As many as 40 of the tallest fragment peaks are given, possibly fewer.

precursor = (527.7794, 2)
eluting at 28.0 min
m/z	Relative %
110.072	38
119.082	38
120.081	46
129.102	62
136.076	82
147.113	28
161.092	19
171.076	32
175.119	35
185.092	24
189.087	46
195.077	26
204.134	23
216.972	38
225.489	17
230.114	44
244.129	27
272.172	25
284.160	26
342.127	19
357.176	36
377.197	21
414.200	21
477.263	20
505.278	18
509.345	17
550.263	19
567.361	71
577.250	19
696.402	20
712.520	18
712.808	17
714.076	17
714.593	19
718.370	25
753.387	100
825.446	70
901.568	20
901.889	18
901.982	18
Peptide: TQEEPVVPR (99%)
Theoretical neutral mass: 1053.5455 Da | Intensity explained: 22% | Cleavages seen: 5 of 8 | Source protein: Sucrose transporter and related proteins (A0A0F7SLC2) | Residues: 555-563 | Organism: Phaffia rhodozyma | Measured neutral mass: 1053.544 Da | Residues whose order the peaks leave open: T1-Q2, P5-V7
Fragment ions: y1 +R 175.119, y2 +P 272.172, y5 +PVV 567.361, y6 +E 696.402, y7 +E 825.446, b2 +TQ 230.114, b3-NH3 342.127

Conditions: The biological source of the sample is Phaffia rhodozyma. Conditions of this sample: strain: CBS 6938; material: cells; time: 12 h culture; extract: K-ε-GG ubiquitin remnant peptide enrichment. Peptides were produced with trypsin as the protease. Peptides were fragmented with HCD and the spectra were recorded on Q Exactive HF-X.